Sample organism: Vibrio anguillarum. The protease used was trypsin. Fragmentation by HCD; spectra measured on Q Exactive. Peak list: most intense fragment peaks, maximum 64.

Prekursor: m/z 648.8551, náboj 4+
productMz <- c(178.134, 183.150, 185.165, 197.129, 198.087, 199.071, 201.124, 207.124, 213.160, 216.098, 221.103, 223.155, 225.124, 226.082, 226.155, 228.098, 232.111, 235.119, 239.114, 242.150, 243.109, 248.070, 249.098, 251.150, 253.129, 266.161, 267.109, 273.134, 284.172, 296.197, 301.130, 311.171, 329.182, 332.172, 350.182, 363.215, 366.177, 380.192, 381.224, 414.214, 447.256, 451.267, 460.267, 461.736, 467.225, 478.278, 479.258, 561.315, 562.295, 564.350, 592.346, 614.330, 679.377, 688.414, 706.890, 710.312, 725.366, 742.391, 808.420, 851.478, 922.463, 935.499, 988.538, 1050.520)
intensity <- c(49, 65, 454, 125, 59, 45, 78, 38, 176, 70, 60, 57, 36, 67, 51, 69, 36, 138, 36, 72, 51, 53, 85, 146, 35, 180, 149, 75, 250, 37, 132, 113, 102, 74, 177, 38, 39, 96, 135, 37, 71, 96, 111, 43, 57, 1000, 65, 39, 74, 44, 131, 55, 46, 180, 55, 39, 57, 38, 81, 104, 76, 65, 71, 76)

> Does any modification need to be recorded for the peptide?
No modification to report.

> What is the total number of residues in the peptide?
Peptide length = 22 residues.

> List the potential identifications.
{"LVEHLSENQIQSLIHYPIPPHK": 0.99}

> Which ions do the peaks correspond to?
a2 185.165 | QS-H2O internal 198.087 | LS internal 201.124 | PH-CO internal 207.124 | b2 213.160 | QS internal 216.098 | HL-CO internal 223.155 | PH internal 235.119 | EH-CO internal 239.114 | QI internal 242.150 | NQ internal 243.109 | EH-H2O internal 249.098 | HL internal 251.150 | y2-H2O 266.161 | EH internal 267.109 | HY-CO internal 273.134 | y2 284.172 | HY internal 301.130 | IQS-H2O internal 311.171 | IQS internal 329.182 | PPH internal 332.172 | y3-H2O 363.215 | VEH internal 366.177 | EHL internal 380.192 | y3 381.224 | IHY internal 414.214 | a4 451.267 | y4-H2O 460.267 | b8^2 461.736 | EHLS internal 467.225 | y4 478.278 | b4 479.258 | a5 564.350 | b5 592.346 | b6 679.377 | y6 688.414 | y12-NH3^2 706.890 | b7 808.420 | y7 851.478 | b8 922.463 | y8 988.538 | b9 1050.520

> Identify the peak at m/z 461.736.
The m/z 461.736 peak is b8^2, meaning the first 8 residues (LVEHLSEN), charge 2+.

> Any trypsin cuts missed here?
The peptide contains none.

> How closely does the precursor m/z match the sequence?
Theoretical m/z 648.8538; mass error +2.0 ppm.